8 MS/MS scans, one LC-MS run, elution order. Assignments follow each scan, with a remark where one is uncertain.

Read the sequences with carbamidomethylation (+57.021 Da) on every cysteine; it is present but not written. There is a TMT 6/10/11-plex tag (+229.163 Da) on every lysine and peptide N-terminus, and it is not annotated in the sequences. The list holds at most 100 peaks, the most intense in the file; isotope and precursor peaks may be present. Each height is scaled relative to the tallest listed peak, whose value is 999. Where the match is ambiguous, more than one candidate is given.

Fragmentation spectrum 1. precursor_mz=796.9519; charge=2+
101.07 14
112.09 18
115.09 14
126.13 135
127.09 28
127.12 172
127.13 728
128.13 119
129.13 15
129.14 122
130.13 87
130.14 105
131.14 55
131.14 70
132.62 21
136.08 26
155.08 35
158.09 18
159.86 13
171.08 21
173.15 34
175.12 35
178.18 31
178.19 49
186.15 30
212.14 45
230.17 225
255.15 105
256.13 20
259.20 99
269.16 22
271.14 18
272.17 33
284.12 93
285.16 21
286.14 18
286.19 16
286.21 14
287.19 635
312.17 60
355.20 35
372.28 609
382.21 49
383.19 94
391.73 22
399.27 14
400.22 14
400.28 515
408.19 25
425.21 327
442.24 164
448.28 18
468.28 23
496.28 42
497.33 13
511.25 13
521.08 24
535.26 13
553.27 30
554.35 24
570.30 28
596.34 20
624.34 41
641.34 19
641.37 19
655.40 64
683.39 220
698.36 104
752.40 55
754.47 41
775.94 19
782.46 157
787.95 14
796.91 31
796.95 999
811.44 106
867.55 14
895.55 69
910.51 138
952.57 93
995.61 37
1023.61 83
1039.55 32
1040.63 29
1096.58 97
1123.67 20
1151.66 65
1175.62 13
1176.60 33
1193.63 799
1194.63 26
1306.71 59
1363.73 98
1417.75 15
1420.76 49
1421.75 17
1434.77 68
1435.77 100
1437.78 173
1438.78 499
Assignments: y1+ +R 175.12, y2+ +P 272.17, y4+ +P[Oxidation]G 442.24, y5+ +Q 570.30, y6+ +A 641.34, y7+ +G 698.36, y8+ +L 811.44, y9+ +V 910.51, y10+ +E 1039.55, y11+ +G 1096.58, y12+ +P 1193.63, y13+ +L 1306.71, b1+ +G 287.19, b2+ +L 400.28, b3+ +P 497.33, b4+ +G 554.35, b5+ +E 683.39, b6+ +V 782.46, b7+ +L 895.55, b8+ +G 952.57, b9+ +A 1023.61, b10+ +Q 1151.66, y1-NH3+ 158.09, y2-NH3+ 255.15, y3-NH3+ 312.17, y4-NH3+ 425.21, y5-NH3+ 553.27, y12-H2O+ 1175.62, y12-NH3+ 1176.60, a1+ 259.20, a2+ 372.28, a5+ 655.40, a6+ 754.47, a7+ 867.55, a9+ 995.61, a10+ 1123.67, prec-H2O++ 787.95, prec++ 796.95, int. PG-CO 127.09, int. PG 155.08, int. P[Oxidation]G 171.08, int. PGE 284.12, int. GEV 286.14, int. PGEV 383.19, int. PGEVL 496.28, immonium Q 101.07, immonium R-NH3 112.09, tag ion 230.17, reporter ion 126.13, reporter ion 127.12, reporter ion 127.13, reporter ion 128.13, reporter ion 129.13, reporter ion 129.14, reporter ion 130.13, reporter ion 130.14, reporter ion 131.14, reporter ion 131.14, y12+ iso1 1194.63
Proposed sequence: GLPGEVLGAQP[Oxidation]GPR (prob. 90%)
Formula: C67[13C]4H118N19[15N]O21; Monoisotopic mass: 1591.8885 Da; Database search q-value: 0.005; Measured neutral mass: 1591.889 Da

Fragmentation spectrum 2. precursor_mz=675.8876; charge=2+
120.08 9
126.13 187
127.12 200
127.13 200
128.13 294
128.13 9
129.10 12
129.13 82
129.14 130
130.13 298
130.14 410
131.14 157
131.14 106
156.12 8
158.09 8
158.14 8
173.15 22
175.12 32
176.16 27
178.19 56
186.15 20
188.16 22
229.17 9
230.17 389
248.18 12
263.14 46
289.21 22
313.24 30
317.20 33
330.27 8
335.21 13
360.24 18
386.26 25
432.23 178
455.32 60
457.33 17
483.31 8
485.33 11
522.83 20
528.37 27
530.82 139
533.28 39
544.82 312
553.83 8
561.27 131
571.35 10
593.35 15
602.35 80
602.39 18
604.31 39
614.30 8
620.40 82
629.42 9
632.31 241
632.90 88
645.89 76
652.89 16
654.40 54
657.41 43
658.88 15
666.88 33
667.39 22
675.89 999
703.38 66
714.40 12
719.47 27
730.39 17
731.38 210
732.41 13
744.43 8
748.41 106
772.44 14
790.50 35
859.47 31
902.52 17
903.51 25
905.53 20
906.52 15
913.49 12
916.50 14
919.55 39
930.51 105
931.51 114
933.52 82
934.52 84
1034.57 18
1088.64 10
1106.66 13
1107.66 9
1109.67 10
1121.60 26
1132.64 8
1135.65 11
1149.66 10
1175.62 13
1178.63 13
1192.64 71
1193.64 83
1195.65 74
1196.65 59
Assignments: y2+ +PF 263.14, y3+ +K 620.40, y4+ +V 719.47, y5+ +A 790.50, y6+ +E 919.55, y7+ +D 1034.57, b1+ +S 317.20, b2+ +D 432.23, b3+ +E 561.27, b4+ +A 632.31, b5+ +V 731.38, b6+ +K 1088.64, b6++ 544.82, b7++ +P 593.35, y3-H2O+ 602.39, y6-NH3+ 902.52, b4-H2O+ 614.30, a1+ 289.21, a3+ 533.28, a4+ 604.31, a5+ 703.38, prec-H2O++ 666.88, prec++ 675.89, int. AVK 528.37, int. EAVK 657.41, immonium F 120.08, tag ion 230.17, reporter ion 126.13, reporter ion 127.12, reporter ion 127.13, reporter ion 128.13, reporter ion 128.13, reporter ion 129.13, reporter ion 129.14, reporter ion 130.13, reporter ion 130.14, reporter ion 131.14, reporter ion 131.14, prec-H2O++ iso1 667.39
Proposed sequence: SDEAVKPF (prob. 99%)
Formula: C56[13C]8H101N11[15N]2O18; Monoisotopic mass: 1349.7597 Da; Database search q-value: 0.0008; Measured neutral mass: 1349.761 Da; Cleavage: one end was not made by the enzyme

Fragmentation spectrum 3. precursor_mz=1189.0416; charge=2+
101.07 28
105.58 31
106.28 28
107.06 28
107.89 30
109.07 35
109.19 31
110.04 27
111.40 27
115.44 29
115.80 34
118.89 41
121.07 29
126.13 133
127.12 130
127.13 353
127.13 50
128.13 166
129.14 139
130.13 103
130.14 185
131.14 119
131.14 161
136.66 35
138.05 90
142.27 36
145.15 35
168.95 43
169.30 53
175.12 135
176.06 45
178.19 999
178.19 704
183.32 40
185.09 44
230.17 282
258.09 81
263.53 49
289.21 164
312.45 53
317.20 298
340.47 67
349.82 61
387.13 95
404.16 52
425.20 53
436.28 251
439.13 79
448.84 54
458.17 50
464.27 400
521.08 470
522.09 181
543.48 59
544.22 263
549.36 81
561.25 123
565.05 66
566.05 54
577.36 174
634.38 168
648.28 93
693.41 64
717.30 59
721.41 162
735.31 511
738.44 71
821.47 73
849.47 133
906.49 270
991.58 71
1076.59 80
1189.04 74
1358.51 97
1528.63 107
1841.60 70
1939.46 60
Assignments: y1+ +R 175.12, y4+ +PCE 561.25, y5+ +S 648.28, y6+ +S 735.31, y11+ 1358.51, y13+ +GI 1528.63, b1+ +S 317.20, b2+ +F 464.27, b3+ +L 577.36, b4+ +G 634.38, b5+ +S 721.41, b6+ +Q 849.47, b7+ +G 906.49, b9+ +IG 1076.59, y4-NH3+ 544.22, y6-H2O+ 717.30, a1+ 289.21, a2+ 436.28, a3+ 549.36, a5+ 693.41, a6+ 821.47, prec++ 1189.04, int. SP 185.09, int. PC 258.09, int. PCE 387.13, int. CYD 439.13, tag ion 230.17, reporter ion 126.13, reporter ion 127.12, reporter ion 127.13, reporter ion 127.13, reporter ion 128.13, reporter ion 129.14, reporter ion 130.13, reporter ion 130.14, reporter ion 131.14, reporter ion 131.14
Proposed sequence: SFLGSQGIGQCYDSSPCER (prob. 99%)
Formula: C96[13C]4H154N27[15N]O35S2; Monoisotopic mass: 2376.0677 Da; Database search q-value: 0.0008; Measured neutral mass: 2376.069 Da; Cleavage: one end was not made by the enzyme

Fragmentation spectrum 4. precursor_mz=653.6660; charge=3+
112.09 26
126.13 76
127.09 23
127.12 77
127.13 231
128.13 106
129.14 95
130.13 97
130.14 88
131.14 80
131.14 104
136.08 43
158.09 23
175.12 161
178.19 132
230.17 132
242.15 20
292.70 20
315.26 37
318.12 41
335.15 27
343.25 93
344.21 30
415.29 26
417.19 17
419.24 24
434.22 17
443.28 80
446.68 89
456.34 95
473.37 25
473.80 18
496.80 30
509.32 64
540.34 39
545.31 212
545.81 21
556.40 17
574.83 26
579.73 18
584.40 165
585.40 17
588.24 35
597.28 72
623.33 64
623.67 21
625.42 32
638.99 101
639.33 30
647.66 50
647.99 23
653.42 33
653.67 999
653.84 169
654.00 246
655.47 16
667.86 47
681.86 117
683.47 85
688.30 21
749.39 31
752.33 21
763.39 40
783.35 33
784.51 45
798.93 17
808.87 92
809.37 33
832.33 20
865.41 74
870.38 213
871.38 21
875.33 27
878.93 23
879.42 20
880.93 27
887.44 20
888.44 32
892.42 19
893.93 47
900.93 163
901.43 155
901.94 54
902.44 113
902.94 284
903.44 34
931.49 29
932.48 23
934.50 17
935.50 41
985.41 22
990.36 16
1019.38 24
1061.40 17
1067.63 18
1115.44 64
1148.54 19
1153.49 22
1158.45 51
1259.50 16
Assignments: y1+ +R 175.12, y2+ +C 335.15, y3+ +V 434.22, y4+ +Y 597.28, y6+ +GE 783.35, y7+ +S 870.38, y10++ +PAD[Cation:Na] 588.24, y12++ +VT 688.30, y13++ +Q 752.33, y14++ +L 808.87, b1+ +L 343.25, b2+ +L 456.34, b3+ +Q 584.40, b4+ +V 683.47, b5+ +T 784.51, y1-NH3+ 158.09, y2-NH3+ 318.12, y3-NH3+ 417.19, y8-NH3+ 990.36, y9-NH3+ 1061.40, y10-NH3+ 1158.45, y10-NH3++ 579.73, y11-NH3+ 1259.50, a1+ 315.26, a3+ 556.40, a4+ 655.47, prec-H2O+++ 647.66, prec+++ 653.67, immonium R-NH3 112.09, immonium Y 136.08, tag ion 230.17, reporter ion 126.13, reporter ion 127.12, reporter ion 127.13, reporter ion 128.13, reporter ion 129.14, reporter ion 130.13, reporter ion 130.14, reporter ion 131.14, reporter ion 131.14, b3+ iso1 585.40, prec-H2O+++ iso1 647.99, prec+++ iso1 654.00, y14++ iso1 809.37, y7+ iso1 871.38
Proposed sequence: LLQVTPADSGEYVCR with a sodium ion in place of a proton (+21.982 Da) (unlocalised) (prob. 90%)
Measured neutral mass: 1957.976 Da

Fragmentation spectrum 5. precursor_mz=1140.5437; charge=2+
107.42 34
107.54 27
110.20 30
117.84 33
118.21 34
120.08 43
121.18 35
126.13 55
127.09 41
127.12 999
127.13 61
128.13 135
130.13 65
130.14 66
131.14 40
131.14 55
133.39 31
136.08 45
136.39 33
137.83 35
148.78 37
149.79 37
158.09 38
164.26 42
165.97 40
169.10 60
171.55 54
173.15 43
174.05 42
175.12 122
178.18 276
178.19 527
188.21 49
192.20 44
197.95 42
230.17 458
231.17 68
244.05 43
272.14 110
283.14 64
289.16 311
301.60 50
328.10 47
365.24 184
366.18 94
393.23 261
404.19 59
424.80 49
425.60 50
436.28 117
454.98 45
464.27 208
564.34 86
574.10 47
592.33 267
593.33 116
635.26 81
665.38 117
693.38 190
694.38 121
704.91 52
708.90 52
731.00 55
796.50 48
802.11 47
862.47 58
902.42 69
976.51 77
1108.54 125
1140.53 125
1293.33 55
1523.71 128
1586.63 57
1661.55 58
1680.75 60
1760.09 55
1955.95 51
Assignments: y1+ +R 175.12, y2+ +N 289.16, y3+ +D 404.19, y5+ +AC 635.26, b1+ +Y 393.23, b2+ +A 464.27, b3+ +Q 592.33, b4+ +T 693.38, y1-NH3+ 158.09, y2-NH3+ 272.14, a1+ 365.24, a2+ 436.28, a3+ 564.34, a4+ 665.38, int. PAN 283.14, immonium F 120.08, immonium Y 136.08, tag ion 230.17, reporter ion 126.13, reporter ion 127.12, reporter ion 127.13, reporter ion 128.13, reporter ion 130.13, reporter ion 130.14, reporter ion 131.14, reporter ion 131.14, tag ion iso1 231.17, b3+ iso1 593.33, b4+ iso1 694.38
Proposed sequence: YAQTPANM[Oxidation]FYIVACDNR with an M+1 precursor (prob. 85%); else YAQTP[Oxidation]ANMFYIVACDNR with an M+1 precursor (prob. 15%)
Formula: C97[13C]4H152N25[15N]O30S2; Monoisotopic mass: 2278.0714 Da; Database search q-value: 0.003; Measured neutral mass: 2279.073 Da (M+1 peak)

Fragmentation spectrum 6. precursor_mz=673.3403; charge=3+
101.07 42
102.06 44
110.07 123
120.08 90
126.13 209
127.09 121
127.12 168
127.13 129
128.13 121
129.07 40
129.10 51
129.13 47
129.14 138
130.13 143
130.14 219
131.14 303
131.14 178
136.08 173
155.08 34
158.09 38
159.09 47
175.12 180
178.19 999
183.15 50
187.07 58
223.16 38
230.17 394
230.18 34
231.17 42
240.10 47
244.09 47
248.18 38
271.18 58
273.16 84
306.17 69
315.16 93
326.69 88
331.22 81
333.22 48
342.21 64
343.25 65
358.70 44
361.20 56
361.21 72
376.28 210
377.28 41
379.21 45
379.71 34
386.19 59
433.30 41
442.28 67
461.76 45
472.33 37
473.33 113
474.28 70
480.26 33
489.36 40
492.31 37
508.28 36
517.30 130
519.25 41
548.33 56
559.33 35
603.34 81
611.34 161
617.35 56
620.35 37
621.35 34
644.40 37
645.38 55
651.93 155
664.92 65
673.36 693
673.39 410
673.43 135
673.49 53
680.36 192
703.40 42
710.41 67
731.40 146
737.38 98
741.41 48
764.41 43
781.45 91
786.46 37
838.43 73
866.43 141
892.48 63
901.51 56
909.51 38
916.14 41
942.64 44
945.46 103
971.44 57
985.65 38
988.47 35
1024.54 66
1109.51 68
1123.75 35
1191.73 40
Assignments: y1+ +R 175.12, y2+ +W 361.20, y3+ +L 474.28, y4+ +H 611.34, y4++ 306.17, y5+ +V 710.41, y6+ +A 781.45, y7+ +Q 909.51, y8+ +D 1024.54, b1+ +T 331.22, b2+ +W 517.30, b3+ +Y 680.36, b4+ +G 737.38, b5+ +E 866.43, b7+ +QD 1109.51, y1-NH3+ 158.09, y6-NH3+ 764.41, y7-NH3+ 892.48, a5+ 838.43, immonium Q 101.07, immonium E 102.06, immonium H 110.07, immonium Y 136.08, immonium W 159.09, tag ion 230.17, reporter ion 126.13, reporter ion 127.12, reporter ion 127.13, reporter ion 128.13, reporter ion 129.13, reporter ion 129.14, reporter ion 130.13, reporter ion 130.14, reporter ion 131.14, reporter ion 131.14, tag ion iso1 231.17
Proposed sequence: TWYGEQDQAVHLWR (prob. 99%)
Formula: C90[13C]4H133N24[15N]O25; Monoisotopic mass: 2017.0009 Da; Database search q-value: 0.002; Measured neutral mass: 2016.999 Da; Cleavage: one end was not made by the enzyme

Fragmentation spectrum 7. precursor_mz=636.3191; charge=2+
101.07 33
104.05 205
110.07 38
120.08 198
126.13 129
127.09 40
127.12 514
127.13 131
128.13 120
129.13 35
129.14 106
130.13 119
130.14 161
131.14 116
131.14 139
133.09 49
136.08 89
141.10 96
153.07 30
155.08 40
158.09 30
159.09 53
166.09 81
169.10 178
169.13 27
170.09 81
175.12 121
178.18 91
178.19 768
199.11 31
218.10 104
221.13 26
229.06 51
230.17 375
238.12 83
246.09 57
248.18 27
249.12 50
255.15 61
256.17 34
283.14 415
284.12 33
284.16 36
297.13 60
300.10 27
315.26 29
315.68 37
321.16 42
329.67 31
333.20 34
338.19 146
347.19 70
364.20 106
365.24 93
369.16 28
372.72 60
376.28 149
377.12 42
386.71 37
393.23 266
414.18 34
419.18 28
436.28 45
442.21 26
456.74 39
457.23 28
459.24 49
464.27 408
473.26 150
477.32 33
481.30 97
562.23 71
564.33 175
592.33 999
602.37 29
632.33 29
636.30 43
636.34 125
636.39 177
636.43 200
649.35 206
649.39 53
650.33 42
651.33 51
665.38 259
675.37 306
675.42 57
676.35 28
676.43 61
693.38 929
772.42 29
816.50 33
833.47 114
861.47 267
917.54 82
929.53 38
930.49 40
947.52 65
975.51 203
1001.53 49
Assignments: y1+ +F 166.09, y2+ +M 297.13, b1+ +Y 393.23, b2+ +A 464.27, b3+ +Q 592.33, b4+ +T 693.38, b6+ +PA 861.47, b7+ +N 975.51, y5-NH3+ 562.23, b4-H2O+ 675.37, b4-NH3+ 676.35, b5-H2O+ 772.42, a1+ 365.24, a2+ 436.28, a3+ 564.33, a4+ 665.38, a6+ 833.47, a7+ 947.52, int. PA-CO 141.10, int. PA 169.10, int. TP 199.11, int. NM-CO 218.10, int. NM 246.09, int. PAN 283.14, int. PANM 414.18, immonium Q 101.07, immonium M 104.05, immonium F 120.08, immonium Y 136.08, tag ion 230.17, reporter ion 126.13, reporter ion 127.12, reporter ion 127.13, reporter ion 128.13, reporter ion 129.13, reporter ion 129.14, reporter ion 130.13, reporter ion 130.14, reporter ion 131.14, reporter ion 131.14
Proposed sequence: YAQTPANMF (prob. 99%)
Formula: C55[13C]4H87N12[15N]O16S; Monoisotopic mass: 1270.6219 Da; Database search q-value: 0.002; Measured neutral mass: 1270.624 Da; Cleavage: one end was not made by the enzyme

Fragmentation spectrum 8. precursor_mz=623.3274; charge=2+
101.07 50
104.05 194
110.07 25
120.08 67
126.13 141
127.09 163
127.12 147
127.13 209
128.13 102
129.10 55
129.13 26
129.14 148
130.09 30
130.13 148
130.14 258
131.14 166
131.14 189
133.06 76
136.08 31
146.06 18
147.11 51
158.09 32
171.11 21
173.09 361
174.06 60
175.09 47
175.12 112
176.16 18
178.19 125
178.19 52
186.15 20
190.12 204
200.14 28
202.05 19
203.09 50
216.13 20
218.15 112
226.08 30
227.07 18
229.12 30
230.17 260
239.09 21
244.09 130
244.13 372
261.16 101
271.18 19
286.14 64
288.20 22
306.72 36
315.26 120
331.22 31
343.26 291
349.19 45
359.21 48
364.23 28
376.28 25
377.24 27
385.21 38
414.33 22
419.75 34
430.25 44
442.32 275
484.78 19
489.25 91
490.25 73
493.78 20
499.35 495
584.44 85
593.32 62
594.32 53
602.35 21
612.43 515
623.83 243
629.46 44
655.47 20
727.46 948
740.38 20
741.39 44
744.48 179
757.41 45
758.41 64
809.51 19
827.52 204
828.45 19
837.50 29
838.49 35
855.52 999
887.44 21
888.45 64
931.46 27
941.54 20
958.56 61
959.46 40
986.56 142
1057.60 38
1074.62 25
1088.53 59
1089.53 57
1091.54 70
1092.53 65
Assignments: y1+ +R 175.12, y2+ +L 288.20, y6+ 887.44, b1+ +E 359.21, b2+ +A 430.25, b3+ +Y 593.32, b4+ +F 740.38, y1-NH3+ 158.09, y2-NH3+ 271.18, y3-NH3+ 489.25, a1+ 331.22, immonium F 120.08, immonium Y 136.08, tag ion 230.17, reporter ion 126.13, reporter ion 127.12, reporter ion 127.13, reporter ion 128.13, reporter ion 129.13, reporter ion 129.14, reporter ion 130.13, reporter ion 130.14, reporter ion 131.14, reporter ion 131.14
Proposed sequence: EAYFW[Dioxidation]LR (prob. 40%); else none of these (prob. 60%)
Measured neutral mass: 1244.640 Da

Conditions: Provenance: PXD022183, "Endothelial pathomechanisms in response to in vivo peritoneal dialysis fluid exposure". Origin (species): Homo sapiens. Digested with trypsin. Measured on Q Exactive (HCD).